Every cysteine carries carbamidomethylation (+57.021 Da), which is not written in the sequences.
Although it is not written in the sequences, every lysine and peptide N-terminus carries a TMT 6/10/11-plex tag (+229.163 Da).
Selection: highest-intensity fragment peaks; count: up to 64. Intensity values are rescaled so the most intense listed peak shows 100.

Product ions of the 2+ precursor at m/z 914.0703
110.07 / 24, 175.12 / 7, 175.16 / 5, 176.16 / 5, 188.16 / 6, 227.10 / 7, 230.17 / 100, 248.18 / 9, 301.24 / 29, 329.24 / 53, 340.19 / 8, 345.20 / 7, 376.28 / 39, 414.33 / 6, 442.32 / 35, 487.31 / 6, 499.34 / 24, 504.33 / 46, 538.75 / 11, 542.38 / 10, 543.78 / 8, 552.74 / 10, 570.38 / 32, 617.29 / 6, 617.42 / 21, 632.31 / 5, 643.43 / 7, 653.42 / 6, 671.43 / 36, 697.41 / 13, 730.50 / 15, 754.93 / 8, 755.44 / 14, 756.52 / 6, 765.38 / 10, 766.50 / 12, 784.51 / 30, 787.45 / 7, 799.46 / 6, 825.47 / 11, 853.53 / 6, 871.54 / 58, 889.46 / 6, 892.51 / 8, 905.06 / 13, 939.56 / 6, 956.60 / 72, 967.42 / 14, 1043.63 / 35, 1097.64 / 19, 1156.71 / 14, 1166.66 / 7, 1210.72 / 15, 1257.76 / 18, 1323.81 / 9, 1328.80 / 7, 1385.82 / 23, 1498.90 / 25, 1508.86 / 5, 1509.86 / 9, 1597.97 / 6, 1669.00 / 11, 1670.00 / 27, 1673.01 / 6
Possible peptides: {"VLGATLSPELIQK": "99%"}
Modified residues: only the fixed ones | Precursor error: -1.2 ppm | Share of listed intensity explained: 75% | Bonds covered: 11 of 12 | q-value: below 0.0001 | Protein: Aminopeptidase (NPEPPS, A0ABI7XWW4) | Location: 782-794 | Neutral mass: 1826.126 Da | Residues whose order the peaks leave open: P8-E9
Assigned peaks: 376.28 (y1) | 504.33 (y2) | 617.42 (y3) | 730.50 (y4) | 956.60 (y6) | 1043.63 (y7) | 1156.71 (y8) | 1257.76 (y9) | 1328.80 (y10) | 1385.82 (y11) | 1498.90 (y12) | 329.24 (b1) | 442.32 (b2) | 499.34 (b3) | 570.38 (b4) | 671.43 (b5) | 784.51 (b6) | 871.54 (b7) | 1097.64 (b9) | 1210.72 (b10) | 1323.81 (b11) | 487.31 (y2-NH3) | 653.42 (b5-H2O) | 766.50 (b6-H2O) | 853.53 (b7-H2O) | 301.24 (a1) | 414.33 (a2) | 542.38 (a4) | 643.43 (a5) | 756.52 (a6) | 905.06 (precursor-H2O++) | 227.10 (internal-PE) | 340.19 (internal-PEL) | 230.17 (tag ion)

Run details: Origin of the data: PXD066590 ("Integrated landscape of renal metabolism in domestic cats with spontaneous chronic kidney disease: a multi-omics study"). Organism(s): Felis catus. Sample details: material: kidney cortex. The proteins underwent trypsin digestion. Instrument of acquisition: Orbitrap Fusion Lumos.